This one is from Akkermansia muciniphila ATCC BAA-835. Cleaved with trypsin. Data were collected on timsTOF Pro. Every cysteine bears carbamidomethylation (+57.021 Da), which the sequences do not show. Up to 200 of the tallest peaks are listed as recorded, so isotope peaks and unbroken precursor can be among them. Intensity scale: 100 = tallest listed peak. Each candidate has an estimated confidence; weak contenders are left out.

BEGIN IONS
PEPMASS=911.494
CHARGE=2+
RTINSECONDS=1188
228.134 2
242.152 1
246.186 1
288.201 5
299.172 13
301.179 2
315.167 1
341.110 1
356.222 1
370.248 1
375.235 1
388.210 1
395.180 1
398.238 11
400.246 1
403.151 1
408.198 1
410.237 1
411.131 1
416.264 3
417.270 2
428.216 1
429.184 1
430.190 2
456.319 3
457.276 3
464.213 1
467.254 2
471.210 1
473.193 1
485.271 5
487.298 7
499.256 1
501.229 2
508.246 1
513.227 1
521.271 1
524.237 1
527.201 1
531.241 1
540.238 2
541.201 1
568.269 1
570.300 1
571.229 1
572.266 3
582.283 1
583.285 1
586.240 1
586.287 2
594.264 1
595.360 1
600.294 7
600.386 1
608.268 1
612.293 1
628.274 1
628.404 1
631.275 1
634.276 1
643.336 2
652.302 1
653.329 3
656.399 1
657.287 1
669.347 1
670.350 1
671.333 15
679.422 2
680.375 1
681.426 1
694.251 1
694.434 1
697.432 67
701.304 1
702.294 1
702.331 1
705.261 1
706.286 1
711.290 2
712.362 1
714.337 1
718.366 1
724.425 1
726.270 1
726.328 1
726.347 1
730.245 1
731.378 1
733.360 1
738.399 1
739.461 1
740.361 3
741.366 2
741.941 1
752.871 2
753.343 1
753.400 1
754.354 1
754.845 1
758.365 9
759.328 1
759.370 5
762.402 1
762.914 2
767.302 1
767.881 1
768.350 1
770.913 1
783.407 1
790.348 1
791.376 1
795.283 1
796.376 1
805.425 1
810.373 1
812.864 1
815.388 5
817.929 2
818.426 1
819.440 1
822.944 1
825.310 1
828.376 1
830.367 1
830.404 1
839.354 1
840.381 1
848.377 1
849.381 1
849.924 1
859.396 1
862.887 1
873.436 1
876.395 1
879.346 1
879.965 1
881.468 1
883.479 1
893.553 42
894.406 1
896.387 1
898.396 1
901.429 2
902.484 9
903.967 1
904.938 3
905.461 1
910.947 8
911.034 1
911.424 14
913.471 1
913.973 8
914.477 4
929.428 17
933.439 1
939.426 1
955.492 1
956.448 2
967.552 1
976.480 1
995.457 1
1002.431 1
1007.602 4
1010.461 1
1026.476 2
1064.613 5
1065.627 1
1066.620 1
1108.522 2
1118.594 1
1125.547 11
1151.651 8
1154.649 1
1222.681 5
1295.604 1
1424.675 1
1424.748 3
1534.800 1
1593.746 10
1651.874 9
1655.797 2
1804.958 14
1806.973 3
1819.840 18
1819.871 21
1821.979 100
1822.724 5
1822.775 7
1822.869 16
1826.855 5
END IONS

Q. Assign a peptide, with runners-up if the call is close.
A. GIQVSDASGNPVPLAQLR
Assignment confidence: high

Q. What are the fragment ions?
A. 228.134 = int QV, 288.201 = y2, 299.172 = b3, 315.167 = int QVS, 398.238 = b4, 410.237 = int PLAQ, 416.264 = y3, 430.190 = int QVSD, 457.276 = a5, 467.254 = b5-H2O, 485.271 = b5, 487.298 = y4, 582.283 = b6-H2O, 600.294 = b6, 600.386 = y5, 643.336 = a7, 653.329 = b7-H2O, 671.333 = b7, 697.432 = y6, 740.361 = b8-H2O, 741.366 = b8-H2O 13C, 753.400 = y15-H2O++, 758.365 = b8, 759.370 = b8 13C, 762.402 = y15++, 815.388 = b9, 817.929 = y16-NH3++, 818.426 = y16-NH3++ 13C, 893.553 = y8, 901.429 = a10, 902.484 = precursor-H2O++, 929.428 = b10, 1007.602 = y9, 1026.476 = b11, 1064.613 = y10, 1108.522 = b12-NH3, 1125.547 = b12, 1151.651 = y11, 1222.681 = y12, 1424.748 = y14, 1534.800 = b16, 1651.874 = y16, 1821.979 = precursor

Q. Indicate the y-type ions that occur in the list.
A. y2, y3, y4, y5, y6, y8, y9, y10, y11, y12, y14, y15 and y16.